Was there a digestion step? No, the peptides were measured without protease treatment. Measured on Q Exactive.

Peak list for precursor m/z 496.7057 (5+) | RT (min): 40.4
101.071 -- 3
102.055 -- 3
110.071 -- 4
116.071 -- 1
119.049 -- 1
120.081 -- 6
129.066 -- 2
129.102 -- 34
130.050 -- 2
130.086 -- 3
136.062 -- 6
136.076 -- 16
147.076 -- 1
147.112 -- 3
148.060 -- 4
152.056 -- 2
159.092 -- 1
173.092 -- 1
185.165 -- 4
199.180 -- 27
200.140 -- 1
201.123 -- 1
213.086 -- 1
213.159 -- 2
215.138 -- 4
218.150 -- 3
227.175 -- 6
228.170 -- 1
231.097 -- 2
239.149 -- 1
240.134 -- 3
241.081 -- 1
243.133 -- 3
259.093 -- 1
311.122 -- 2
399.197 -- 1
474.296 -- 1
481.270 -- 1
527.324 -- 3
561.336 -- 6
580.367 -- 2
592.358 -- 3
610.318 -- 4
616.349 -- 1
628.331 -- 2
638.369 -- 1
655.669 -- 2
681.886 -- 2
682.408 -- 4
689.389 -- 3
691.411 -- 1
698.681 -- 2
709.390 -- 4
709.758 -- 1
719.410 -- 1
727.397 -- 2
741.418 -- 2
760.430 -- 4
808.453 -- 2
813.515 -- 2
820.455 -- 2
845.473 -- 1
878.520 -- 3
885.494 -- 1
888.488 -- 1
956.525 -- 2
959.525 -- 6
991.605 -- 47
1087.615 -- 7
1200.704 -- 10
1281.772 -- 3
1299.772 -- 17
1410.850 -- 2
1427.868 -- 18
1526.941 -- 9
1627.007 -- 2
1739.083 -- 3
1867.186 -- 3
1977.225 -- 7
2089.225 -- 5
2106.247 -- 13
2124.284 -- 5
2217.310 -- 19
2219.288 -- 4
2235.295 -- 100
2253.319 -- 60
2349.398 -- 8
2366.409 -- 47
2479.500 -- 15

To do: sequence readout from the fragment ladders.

Precursor m/z 496.7057, charge 5+, neutral mass 2478.492 Da.

For the y series, read from the C-terminus and start from water plus a proton (19.018):
y1 147.112: +128.094 = K
y2 218.150: +71.038 = A
y? 561.336: +343.186 = an unread stretch
y? 689.389: +128.053 = Q
y? 760.430: +71.041 = A
y? 888.488: +128.058 = Q
y? 959.525: +71.037 = A
y? 1087.615: +128.090 = K
y? 1200.704: +113.089 = L/I
y? 1299.772: +99.068 = V
y? 1427.868: +128.096 = K
y? 1526.941: +99.073 = V
y? 1739.083: +212.142 = maybe L/I + V; order not shown
y? 1867.186: +128.103 = K
y? 2124.284: +257.098 = maybe A + W, or C(+57.02) + P, or E + Q; order not shown
y? 2253.319: +129.035 = E
y? 2366.409: +113.090 = L/I
Delta (MH+ - last y): 113.09 = L/I

b ladder, read from the N-terminal end, beginning with a proton (1.007):
b2 227.175: +226.168 = a gap consistent with L/I + L/I
b? 741.418: +514.243 = an unread stretch

What the steps support is LLE(257.098 Da)K(212.142 Da)VKVLKAQAQ(343.186 Da)AK; they leave the rest open. Any L could be I.

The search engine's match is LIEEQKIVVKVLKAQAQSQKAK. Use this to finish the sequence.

- EQ: calculated 257.101, observed 257.098
- IV: calculated 212.152, observed 212.142
- SQK: calculated 343.186, observed 343.186
The peptide's calculated mass is 2478.490 Da.

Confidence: very strong
Annotated peaks: 101.071: imm. Q; 102.055: imm. E; 129.102: y_1-H2O; 130.086: y_1-NH3; 147.112: y_1; 185.165: IV-CO internal; 199.180: a_2; 200.140: y_2-H2O; 201.123: y_2-NH3; 213.159: IV internal; 215.138: IE-CO internal; 218.150: y_2; 227.175: b_2; 228.170: VK internal; 231.097: EE-CO internal; 241.081: EE-H2O internal; 243.133: IE internal; 259.093: EE internal; 399.197: AQAQ internal; 561.336: y_5; 580.367: y_16³⁺; 689.389: y_6; 741.418: b_6; 760.430: y_7; 888.488: y_8; 959.525: y_9; 1087.615: y_10; 1200.704: y_11; 1281.772: y_12-H2O; 1299.772: y_12; 1410.850: y_13-NH3; 1427.868: y_13; 1526.941: y_14; 1739.083: y_16; 1867.186: y_17; 1977.225: y_18-H2O; 2124.284: y_19; 2235.295: y_20-H2O; 2253.319: y_20; 2349.398: y_21-NH3; 2366.409: y_21; 2479.500: prec